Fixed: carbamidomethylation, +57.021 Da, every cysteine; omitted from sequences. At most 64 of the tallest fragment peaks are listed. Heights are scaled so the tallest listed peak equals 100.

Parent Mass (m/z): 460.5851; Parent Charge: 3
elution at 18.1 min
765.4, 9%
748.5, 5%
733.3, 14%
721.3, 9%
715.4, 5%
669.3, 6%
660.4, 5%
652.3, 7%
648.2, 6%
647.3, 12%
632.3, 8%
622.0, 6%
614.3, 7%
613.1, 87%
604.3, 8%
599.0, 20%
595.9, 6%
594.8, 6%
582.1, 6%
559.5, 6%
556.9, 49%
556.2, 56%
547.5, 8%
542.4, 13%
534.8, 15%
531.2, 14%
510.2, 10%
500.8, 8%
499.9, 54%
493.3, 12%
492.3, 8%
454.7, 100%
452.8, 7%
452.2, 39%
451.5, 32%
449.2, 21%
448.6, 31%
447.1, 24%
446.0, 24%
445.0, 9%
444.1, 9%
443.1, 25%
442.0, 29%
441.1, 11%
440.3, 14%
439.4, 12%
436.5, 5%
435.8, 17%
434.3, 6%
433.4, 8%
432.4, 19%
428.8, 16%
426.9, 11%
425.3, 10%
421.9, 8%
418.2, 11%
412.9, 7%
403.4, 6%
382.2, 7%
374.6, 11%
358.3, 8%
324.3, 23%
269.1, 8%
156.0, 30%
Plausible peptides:
1. RSSSLTTHQIIH	firm, 99%
PTMs: none | Elemental formula: C58H98N20O19 | Precursor mass error: +1.3 ppm | Share of listed intensity explained: 49% | Backbone bonds with an ion: 8 of 11 | Termini: one end was not made by the enzyme
Labelled peaks: y1 (156.0), y2 (269.1), y3 (382.2), y4 (510.2), y5 (647.3), y5++ (324.3), y6 (748.5), y6++ (374.6), y7++ (425.3), b4 (418.2), b5 (531.2), b6 (632.3), b7 (733.3), b8++ (435.8), b9++ (499.9), b10++ (556.2), b11++ (613.1), y4-H2O (492.3), y4-NH3 (493.3), b6-H2O (614.3), b7-H2O (715.4), b8-H2O++ (426.9), p-H2O+++ (454.7), y5 M+1 (648.2)

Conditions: Instrument used: Orbitrap Fusion ETD. Fragmentation used: CID. Fragment tolerance: 0.5 m/z. Sample: chemically synthesised peptides.